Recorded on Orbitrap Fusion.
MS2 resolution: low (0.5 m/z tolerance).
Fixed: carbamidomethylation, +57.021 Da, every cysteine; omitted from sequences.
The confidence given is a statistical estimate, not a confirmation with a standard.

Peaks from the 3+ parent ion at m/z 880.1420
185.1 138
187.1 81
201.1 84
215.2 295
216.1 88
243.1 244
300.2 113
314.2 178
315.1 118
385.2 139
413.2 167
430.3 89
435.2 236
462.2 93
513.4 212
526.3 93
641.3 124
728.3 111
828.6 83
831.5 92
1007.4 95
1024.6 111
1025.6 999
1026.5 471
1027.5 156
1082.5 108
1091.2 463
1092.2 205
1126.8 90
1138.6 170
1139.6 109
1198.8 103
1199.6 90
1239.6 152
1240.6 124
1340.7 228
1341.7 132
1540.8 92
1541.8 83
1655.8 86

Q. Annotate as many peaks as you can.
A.
- 185.1: y1 +R(+10.01)
- 435.2: y3 +HL
- 1025.6: y8
- 513.4: y8 2+
- 1138.6: y9 +I
- 1239.6: y10 +T
- 1340.7: y11 +T
- 1540.8: y13 +SL
- 1655.8: y14 +D
- 828.6: y14 2+
- 1091.2: y19 2+
- 1126.8: y20 2+ +A
- 1198.8: y22 2+ +GS
- 243.1: b2 +LE
- 300.2: b3 +G
- 215.2: a2
- 430.3: a5
- 641.3: b13-H2O 2+ or b13-NH3 2+
- 1026.5: y8 M+1
- 1139.6: y9 M+1
- 1240.6: y10 M+1
- 1341.7: y11 M+1
- 1541.8: y13 M+1

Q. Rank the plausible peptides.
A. LEGSAPTDVLDSLTTIPELK(+8.01)DHLR(+10.01)
Probability correct: 99%
Could also be: none

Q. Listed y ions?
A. y1, y3, y8, y9, y10, y11, y13, y14, y19, y20 and y22.

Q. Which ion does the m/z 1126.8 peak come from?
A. The identity of the m/z 1126.8 peak is y20 2+: the last 20 residues (APTDVLDSLTTIPELKDHLR), charge 2+.

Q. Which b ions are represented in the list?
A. b2 and b3.

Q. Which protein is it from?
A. Fermitin family homolog 3 (FERMT3, Q86UX7), residues 334 to 357.